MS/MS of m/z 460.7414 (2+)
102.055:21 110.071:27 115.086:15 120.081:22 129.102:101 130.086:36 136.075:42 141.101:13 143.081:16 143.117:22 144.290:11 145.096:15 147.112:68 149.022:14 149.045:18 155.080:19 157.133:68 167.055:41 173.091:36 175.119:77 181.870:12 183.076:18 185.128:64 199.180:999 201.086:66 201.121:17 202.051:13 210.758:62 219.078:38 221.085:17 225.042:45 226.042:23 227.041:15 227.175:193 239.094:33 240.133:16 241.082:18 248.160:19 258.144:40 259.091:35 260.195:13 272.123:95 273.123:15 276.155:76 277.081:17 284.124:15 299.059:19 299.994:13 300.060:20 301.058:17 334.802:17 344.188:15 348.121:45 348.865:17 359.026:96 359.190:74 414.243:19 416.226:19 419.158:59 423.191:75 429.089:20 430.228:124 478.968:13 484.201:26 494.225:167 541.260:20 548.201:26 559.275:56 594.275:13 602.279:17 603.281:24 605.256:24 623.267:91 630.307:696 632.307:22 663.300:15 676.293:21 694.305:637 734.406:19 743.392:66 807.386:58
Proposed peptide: LIAEAM[+15.9949]EK
Chance of being right: 50%
Other possibilities: IIAEAM[+15.9949]EK [50%]
Neutral mass: 919.468 Da
Fragment ions, taking the likeliest candidate: 102.055 = immonium E, 129.102 = y1-18, 130.086 = y1-17, 147.112 = y1, 157.133 = internal IA-28, 173.091 = internal AE-28, 183.076 = internal AE-18, 185.128 = internal IA, 199.180 = a2, 201.086 = internal AE, 219.078 = internal AM[+15.9949], 227.175 = b2, 258.144 = y2-18, 272.123 = internal AEA, 276.155 = y2, 348.121 = internal EAM[+15.9949], 359.190 = y3-64, 419.158 = internal AEAM[+15.9949], 423.191 = y3, 430.228 = y4-64, 494.225 = y4, 605.256 = y5-18, 623.267 = y5, 630.307 = y6-64, 676.293 = y6-18, 694.305 = y6, 743.392 = y7-64, 807.386 = y7

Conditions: Digested with trypsin. Spectra from Q Exactive HF-X.